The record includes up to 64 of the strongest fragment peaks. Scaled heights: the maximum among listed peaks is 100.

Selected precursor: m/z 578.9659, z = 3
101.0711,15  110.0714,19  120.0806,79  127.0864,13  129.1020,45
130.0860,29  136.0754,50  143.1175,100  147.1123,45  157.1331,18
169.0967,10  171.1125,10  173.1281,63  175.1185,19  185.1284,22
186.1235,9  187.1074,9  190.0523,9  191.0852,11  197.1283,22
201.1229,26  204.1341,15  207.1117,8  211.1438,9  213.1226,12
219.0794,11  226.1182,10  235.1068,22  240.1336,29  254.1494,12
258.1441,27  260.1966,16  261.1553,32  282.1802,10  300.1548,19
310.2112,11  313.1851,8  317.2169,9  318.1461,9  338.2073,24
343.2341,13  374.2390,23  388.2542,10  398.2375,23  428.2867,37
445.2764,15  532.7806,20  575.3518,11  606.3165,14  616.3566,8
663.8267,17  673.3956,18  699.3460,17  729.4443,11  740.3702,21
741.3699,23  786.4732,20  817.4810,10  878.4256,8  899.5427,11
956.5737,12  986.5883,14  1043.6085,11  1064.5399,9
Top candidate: [-17.0265]-QLLADFSC[+57.0215]NKFPAIK
Probability: 0.99
Theoretical neutral mass: 1733.8811 Da; Matched intensity: 37%; Bond coverage: 9 of 14; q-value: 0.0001; Source protein: Protein-glutamine gamma-glutamyltransferase E (TGM3, Q08188); Taxon: Homo sapiens; Precursor neutral mass: 1733.876 Da; Order not shown by the fragments: Q1-L3, S7-C8, N9-K10, P12-A13
Fragment annotation:
147.1123 → y1 +K
260.1966 → y2 +I
428.2867 → y4 +PA
575.3518 → y5 +F
817.4810 → y7 +NK
1064.5399 → y9 +SC[+57.0215]
532.7806 → y9^2+
606.3165 → y10^2+ +F
663.8267 → y11^2+ +D
699.3460 → y12^2+ +A
338.2073 → b3 +[-17.0265]-QLL
129.1020 → y1-H2O
130.0860 → y1-NH3
207.1117 → b2-H2O
740.3702 → b7-H2O
197.1283 → a2
310.2112 → a3
282.1802 → internal-PAI
300.1548 → internal-LAD
101.0711 → imm Q
120.0806 → imm F

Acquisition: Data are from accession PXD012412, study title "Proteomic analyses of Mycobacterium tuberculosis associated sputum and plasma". Organisms in this study: Mycobacterium tuberculosis and Homo sapiens. Sample details: extract: FASP tryptic digest. Protease used: trypsin. Acquisition: HCD on Q Exactive.